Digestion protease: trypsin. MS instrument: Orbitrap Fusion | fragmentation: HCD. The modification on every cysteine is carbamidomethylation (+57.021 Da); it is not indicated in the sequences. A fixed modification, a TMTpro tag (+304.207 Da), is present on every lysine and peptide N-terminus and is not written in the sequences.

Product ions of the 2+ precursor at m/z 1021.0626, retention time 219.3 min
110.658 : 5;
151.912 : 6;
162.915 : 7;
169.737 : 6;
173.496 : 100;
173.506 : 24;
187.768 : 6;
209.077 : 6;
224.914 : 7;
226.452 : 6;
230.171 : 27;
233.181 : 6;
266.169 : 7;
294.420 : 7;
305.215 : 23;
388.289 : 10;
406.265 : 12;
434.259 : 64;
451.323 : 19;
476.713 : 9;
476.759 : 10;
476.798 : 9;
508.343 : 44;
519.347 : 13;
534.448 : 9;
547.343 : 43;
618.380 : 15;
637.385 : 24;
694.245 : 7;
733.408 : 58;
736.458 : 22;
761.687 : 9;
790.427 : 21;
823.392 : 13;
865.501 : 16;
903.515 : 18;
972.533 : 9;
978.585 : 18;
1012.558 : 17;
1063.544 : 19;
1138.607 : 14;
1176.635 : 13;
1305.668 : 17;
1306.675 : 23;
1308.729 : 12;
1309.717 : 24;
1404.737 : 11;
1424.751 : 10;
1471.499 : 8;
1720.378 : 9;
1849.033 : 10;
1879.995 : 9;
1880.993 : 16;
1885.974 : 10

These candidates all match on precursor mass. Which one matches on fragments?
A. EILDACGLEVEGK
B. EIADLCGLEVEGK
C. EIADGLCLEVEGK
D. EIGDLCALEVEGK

Answer: C, EIADGLCLEVEGK.

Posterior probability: 99%
Peak annotations:
| m/z | ion |
|---|---|
| 434.26 | b1 |
| 733.41 | b4 |
| 508.34 | y2 |
| 547.34 | b2 |
| 637.39 | y3 |
| 305.22 | tag ion |
| 1306.68 | b9 iso1 |
| 736.46 | y4 |
| 790.43 | b5 |
| 451.32 | y1 |
| 1063.54 | b7 |
| 903.52 | b6 |
| 978.59 | y6 |
| 1305.67 | b9 |
| 1012.56 | precursor-NH3^2 |
| 865.50 | y5 |
| 618.38 | b3 |
| 1138.61 | y7 |
| 519.35 | a2 |
| 1176.64 | b8 |
| 406.27 | a1 |
| 1308.73 | y9 |
| 1404.74 | b10 |